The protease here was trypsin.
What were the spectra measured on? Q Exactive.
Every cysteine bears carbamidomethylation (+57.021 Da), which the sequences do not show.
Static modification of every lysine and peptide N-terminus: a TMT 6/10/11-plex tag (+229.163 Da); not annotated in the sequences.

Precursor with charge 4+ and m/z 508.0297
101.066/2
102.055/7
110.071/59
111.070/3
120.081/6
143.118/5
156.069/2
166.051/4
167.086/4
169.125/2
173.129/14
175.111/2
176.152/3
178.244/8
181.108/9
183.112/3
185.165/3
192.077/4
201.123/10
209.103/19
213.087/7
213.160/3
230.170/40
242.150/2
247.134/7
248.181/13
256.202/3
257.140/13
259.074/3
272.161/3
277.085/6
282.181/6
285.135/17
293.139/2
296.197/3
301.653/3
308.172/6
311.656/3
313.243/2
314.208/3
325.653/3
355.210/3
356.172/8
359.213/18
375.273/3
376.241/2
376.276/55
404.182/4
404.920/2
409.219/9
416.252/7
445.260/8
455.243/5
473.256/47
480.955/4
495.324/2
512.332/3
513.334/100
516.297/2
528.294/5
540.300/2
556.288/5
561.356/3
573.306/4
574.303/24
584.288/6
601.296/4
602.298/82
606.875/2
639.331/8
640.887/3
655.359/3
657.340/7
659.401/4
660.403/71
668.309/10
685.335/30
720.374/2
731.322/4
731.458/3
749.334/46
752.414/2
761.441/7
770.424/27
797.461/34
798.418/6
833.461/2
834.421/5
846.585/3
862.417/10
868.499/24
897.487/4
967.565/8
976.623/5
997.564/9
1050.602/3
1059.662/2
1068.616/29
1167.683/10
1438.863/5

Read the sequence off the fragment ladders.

Precursor m/z 508.0297, charge 4+, neutral mass 2028.090 Da.

From a start of water plus a proton (19.018), the y ions read from the C-terminal end:
y1 376.276: +357.258 = K(+229.16)
y2 513.334: +137.058 = H
y3 660.403: +147.069 = F
y4 797.461: +137.058 = H
y5 868.499: +71.038 = A
y6 967.565: +99.066 = V
y7 1068.616: +101.051 = T
y8 1167.683: +99.067 = V
Gap from the last y ion to MH+: 861.41 = a gap that this step does not resolve

b series, N-terminal end first, starting from the mass of a proton (1.007):
b1 359.213: +358.206 = E with the terminal +229.16
b2 473.256: +114.043 = N
b3 602.298: +129.042 = E
b4 749.334: +147.036 = M(+15.99)
b5 862.417: +113.083 = L/I

ENEM(ox)LVTVAHFHK is the matched peptide, and its calculated mass is 2028.087 Da. The masses do not tell L from I, so that choice is not read from the ladders.

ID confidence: 99%
Labelled peaks: y2 513.334, b3 602.298, y3 660.403, immonium H 110.071, y1 376.276, b2 473.256, b4 749.334, whole tag 230.170, y4 797.461, b4-CH4SO 685.335, y7 1068.616, y5 868.499, a3 574.303, internal AH 209.103, b1 359.213, internal HF 285.135, internal VT-CO 173.129, internal HF-CO 257.140, b5 862.417, y8 1167.683, internal VT 201.123, internal TVAH 409.219, internal AH-CO 181.108, a2 445.260, internal AHF 356.172, y6 967.565, immonium E 102.055, b3-H2O 584.288, internal VAH 308.172, immonium F 120.081, b5-CH4SO 798.418, internal EM(ox) 277.085, a5 834.421, b2-H2O 455.243, b4-H2O 731.322, b6-CH4SO 897.487, internal LV-CO 185.165, y9^2 640.887, internal LVT-H2O 296.197, internal EM(ox)-H2O 259.074, internal VT-H2O 183.112, internal LV 213.160, internal TVA 272.161, y7-H2O 1050.602, internal LVT 314.208, y2-H2O 495.324